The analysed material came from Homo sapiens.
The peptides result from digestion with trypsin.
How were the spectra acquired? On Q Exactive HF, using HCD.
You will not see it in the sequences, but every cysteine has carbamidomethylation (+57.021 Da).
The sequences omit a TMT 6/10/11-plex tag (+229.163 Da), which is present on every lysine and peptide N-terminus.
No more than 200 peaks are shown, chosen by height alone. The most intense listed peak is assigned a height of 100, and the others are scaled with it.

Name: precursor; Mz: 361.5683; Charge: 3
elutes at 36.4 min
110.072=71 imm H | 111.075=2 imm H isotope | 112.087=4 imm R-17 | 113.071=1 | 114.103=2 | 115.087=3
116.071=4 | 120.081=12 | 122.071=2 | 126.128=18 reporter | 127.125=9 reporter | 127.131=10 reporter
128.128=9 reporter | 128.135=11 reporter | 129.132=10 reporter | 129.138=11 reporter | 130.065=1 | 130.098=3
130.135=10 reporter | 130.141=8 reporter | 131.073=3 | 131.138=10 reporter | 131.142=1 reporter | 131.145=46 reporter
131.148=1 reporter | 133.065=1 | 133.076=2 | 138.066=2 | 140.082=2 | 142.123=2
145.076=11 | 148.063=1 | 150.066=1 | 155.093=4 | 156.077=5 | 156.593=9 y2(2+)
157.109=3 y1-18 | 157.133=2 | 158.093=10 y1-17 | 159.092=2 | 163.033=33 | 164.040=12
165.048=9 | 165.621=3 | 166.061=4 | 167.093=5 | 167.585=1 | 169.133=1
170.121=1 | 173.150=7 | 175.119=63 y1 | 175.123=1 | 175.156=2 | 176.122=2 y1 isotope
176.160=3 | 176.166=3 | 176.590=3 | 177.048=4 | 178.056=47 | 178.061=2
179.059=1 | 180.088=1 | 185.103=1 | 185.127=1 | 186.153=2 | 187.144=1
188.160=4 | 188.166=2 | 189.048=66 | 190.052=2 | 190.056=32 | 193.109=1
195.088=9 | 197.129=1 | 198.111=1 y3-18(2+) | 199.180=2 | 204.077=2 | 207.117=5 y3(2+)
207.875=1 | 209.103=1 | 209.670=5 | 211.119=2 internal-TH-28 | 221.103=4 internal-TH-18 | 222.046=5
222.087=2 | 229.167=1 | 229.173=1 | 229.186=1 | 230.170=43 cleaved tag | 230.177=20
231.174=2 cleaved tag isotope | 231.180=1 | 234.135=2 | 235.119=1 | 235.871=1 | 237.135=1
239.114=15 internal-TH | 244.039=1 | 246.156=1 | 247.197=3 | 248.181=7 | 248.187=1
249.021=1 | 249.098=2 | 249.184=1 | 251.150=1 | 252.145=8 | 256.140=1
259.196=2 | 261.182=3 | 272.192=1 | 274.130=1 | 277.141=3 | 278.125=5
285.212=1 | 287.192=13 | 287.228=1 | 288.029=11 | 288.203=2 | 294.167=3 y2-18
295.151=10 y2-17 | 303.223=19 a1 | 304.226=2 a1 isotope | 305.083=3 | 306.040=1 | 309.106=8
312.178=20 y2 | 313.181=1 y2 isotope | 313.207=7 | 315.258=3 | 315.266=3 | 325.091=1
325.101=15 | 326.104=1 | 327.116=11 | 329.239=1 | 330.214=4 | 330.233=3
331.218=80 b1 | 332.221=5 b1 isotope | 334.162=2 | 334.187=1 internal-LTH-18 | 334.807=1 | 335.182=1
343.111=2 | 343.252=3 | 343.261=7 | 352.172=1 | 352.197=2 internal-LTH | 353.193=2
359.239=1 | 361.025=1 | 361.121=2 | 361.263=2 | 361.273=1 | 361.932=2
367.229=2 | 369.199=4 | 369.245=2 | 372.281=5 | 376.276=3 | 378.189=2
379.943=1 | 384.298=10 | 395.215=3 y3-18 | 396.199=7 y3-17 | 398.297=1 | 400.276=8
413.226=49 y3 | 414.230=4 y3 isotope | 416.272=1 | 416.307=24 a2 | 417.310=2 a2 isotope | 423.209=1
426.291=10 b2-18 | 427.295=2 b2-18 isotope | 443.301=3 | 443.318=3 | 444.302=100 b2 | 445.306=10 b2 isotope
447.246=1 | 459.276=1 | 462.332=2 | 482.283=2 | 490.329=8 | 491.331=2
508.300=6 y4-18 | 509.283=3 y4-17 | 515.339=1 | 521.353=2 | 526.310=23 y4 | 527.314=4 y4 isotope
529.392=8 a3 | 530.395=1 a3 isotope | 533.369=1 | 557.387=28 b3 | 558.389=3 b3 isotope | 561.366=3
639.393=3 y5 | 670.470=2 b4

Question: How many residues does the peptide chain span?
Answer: 7 residues long.

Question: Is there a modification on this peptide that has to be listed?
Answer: No.

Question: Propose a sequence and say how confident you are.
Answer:
1. TLLLTHR: very strong